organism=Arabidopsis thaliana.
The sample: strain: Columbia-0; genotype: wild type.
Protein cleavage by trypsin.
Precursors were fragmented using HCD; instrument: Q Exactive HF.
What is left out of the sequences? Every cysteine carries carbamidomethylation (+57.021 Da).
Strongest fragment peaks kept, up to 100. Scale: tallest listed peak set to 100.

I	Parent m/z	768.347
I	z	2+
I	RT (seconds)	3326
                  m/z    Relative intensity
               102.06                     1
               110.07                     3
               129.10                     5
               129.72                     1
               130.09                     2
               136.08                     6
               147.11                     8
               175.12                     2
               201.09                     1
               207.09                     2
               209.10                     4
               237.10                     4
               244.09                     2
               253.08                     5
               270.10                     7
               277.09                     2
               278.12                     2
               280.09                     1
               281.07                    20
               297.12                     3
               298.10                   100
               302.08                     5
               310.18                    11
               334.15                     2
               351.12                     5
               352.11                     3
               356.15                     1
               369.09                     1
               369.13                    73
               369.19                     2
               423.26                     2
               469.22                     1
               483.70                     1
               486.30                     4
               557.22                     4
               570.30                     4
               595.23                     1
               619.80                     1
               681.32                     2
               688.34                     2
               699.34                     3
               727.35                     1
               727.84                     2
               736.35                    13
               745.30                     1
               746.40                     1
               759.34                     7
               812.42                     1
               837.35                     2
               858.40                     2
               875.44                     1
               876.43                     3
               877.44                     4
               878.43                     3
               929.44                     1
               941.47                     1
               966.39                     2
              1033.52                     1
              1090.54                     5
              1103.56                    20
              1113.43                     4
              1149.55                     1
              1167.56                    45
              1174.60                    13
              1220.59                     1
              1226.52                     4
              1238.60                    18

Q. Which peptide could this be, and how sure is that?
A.
- CHAPEEIEM[Oxidation]IYK	confident

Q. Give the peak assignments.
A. {"102.06": "immonium E", "110.07": "immonium H", "129.10": "y1-H2O", "130.09": "y1-NH3", "136.08": "immonium Y", "147.11": "y1", "209.10": "internal HA", "270.10": "a2", "277.09": "internal EM[Oxidation]", "280.09": "b2-H2O", "298.10": "b2", "310.18": "y2", "351.12": "b3-H2O", "356.15": "internal PEE", "369.13": "b3", "423.26": "y3", "483.70": "b8^2+", "557.22": "b9^2+", "570.30": "y4", "595.23": "b5", "619.80": "y10^2+", "681.32": "y5-H2O", "688.34": "y11^2+", "699.34": "y5", "736.35": "precursor-CH4SO^2+", "759.34": "precursor-H2O^2+", "812.42": "y6", "837.35": "b7", "941.47": "y7", "966.39": "b8", "1103.56": "y9-CH4SO", "1113.43": "b9", "1149.55": "y9-H2O", "1167.56": "y9", "1174.60": "y10-CH4SO", "1220.59": "y10-H2O", "1226.52": "b10", "1238.60": "y10"}

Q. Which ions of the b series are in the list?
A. b2, b3, b5, b7, b8, b9 and b10.

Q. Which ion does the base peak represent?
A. m/z 298.10 represents b2, namely the first 2 residues (CH), charge 1+.